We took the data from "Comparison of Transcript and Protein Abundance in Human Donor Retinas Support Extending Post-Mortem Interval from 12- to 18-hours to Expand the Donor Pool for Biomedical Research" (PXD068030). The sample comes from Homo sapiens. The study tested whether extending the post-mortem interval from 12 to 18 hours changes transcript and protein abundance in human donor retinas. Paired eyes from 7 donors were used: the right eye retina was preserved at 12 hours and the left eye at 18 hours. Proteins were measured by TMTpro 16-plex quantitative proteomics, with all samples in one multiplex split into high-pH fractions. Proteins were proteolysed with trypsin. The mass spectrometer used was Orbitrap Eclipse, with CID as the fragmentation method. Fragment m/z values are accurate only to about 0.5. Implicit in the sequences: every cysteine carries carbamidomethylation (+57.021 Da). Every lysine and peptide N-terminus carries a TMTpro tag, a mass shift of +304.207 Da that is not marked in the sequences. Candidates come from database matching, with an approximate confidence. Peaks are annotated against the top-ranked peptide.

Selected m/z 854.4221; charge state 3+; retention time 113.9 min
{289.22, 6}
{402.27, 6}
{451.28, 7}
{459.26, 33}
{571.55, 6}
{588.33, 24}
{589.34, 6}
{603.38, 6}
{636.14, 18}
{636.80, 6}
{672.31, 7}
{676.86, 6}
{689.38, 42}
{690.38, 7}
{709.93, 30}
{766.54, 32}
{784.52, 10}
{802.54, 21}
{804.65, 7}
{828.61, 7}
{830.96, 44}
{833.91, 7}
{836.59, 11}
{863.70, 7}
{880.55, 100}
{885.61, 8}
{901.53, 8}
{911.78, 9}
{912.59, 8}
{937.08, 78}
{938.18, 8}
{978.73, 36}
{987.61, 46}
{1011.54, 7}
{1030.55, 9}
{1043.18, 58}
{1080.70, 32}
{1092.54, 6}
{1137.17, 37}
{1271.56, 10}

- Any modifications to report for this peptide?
  No reportable modification.

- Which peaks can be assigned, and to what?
  y2: 289.22
y3: 402.27
y4: 459.26
y5: 588.33
y6: 689.38
y7: 802.54
y8: 901.53
y8²⁺: 451.28
y9: 1030.55
b6: 1011.54
b8: 1271.56
b9²⁺: 709.93
b10²⁺: 766.54
b11²⁺: 830.96
b12²⁺: 880.55
b13²⁺: 937.08
b14²⁺: 987.61
b16²⁺: 1080.70
b17²⁺: 1137.17
y6-NH3: 672.31
y7-H2O: 784.52
b15-H2O²⁺: 1043.18
b14-H2O²⁺ or y16²⁺: 978.73
y5 13C: 589.34
y6 13C: 690.38

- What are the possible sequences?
  QGDENYMEFLEVLTEGLNR (99%)

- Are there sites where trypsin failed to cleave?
  No site was missed.

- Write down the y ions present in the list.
  y2, y3, y4, y5, y6, y7, y8 and y9.

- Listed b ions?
  b6, b8, b9, b10, b11, b12, b13, b14, b16 and b17.